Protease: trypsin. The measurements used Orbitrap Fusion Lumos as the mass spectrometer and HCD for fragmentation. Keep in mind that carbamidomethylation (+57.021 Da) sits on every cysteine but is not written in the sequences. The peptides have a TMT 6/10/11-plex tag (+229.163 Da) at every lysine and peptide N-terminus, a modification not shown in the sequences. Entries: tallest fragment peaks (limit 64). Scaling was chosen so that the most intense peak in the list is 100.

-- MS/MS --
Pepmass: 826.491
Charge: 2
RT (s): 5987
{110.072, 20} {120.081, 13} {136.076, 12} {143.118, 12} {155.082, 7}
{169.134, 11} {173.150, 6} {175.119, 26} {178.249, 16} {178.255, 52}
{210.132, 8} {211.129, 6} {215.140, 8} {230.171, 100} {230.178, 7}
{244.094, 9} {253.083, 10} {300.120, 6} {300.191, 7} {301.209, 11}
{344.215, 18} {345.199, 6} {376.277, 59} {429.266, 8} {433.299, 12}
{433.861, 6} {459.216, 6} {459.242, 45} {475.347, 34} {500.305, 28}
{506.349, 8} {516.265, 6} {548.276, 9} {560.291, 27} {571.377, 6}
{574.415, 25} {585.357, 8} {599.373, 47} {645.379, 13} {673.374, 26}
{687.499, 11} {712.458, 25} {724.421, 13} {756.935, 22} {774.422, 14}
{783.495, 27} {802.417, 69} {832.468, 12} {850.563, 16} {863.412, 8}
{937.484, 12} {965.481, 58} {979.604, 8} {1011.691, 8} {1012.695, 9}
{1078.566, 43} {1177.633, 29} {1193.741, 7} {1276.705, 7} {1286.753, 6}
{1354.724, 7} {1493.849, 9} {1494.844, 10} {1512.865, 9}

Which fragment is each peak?
376.277,y1 +K
475.347,y2 +V
574.415,y3 +V
687.499,y4 +L
850.563,y5 +Y
979.604,y6 +E
1193.741,y8 +TL
344.215,b1 +N
459.242,b2 +D
560.291,b3 +T
673.374,b4 +L
802.417,b5 +E
965.481,b6 +Y
1078.566,b7 +L
1177.633,b8 +V
1276.705,b9 +V
645.379,a4
774.422,a5
937.484,a6
215.140,TL internal
136.076,Imm-Y
230.171,tag ion

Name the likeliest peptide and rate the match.
1) NDTLEYLVVK (99%)

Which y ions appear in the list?
y1, y2, y3, y4, y5, y6 and y8.

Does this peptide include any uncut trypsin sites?
It has none.

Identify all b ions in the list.
b1, b2, b3, b4, b5, b6, b7, b8 and b9.

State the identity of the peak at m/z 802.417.
m/z 802.417: b5, the first 5 residues (NDTLE), charge 1+.